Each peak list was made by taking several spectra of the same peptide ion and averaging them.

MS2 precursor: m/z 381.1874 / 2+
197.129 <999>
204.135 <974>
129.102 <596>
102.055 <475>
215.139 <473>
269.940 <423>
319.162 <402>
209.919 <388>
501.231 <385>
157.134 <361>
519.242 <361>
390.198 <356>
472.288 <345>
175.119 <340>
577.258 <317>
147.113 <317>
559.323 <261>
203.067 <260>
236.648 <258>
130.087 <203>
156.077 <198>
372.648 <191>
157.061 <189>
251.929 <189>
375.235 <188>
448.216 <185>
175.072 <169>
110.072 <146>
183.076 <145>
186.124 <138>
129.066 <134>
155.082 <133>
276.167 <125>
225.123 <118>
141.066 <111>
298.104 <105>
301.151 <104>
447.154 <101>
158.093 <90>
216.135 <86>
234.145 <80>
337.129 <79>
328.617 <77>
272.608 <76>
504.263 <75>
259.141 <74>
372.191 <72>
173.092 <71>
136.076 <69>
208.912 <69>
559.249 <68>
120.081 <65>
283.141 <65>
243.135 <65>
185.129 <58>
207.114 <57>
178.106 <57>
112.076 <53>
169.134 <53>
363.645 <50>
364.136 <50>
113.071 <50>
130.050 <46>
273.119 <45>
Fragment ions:
- 147.113: y1 +K
- 204.135: y2 +G
- 319.162: y3 +N(deam)
- 390.198: y4 +A
- 519.242: y5 +E
- 243.135: b2 +EL
- 129.102: y1-H2O
- 130.087: y1-NH3
- 186.124: y2-H2O
- 301.151: y3-H2O
- 372.191: y4-H2O
- 501.231: y5-H2O
- 225.123: b2-H2O
- 102.055: a1
- 215.139: a2
Likeliest peptide: ELEAN(deam)GK (very strong, 99%)
Molecular formula: C31H52N8O14 | Theoretical neutral mass: 760.3603 Da | Intensity explained: 39% | Bond coverage: 5 of 6 | Species: Escherichia coli | Residues the ladder does not order: E1-L2

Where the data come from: The sample was obtained from Escherichia coli. Peptide fragmentation: HCD.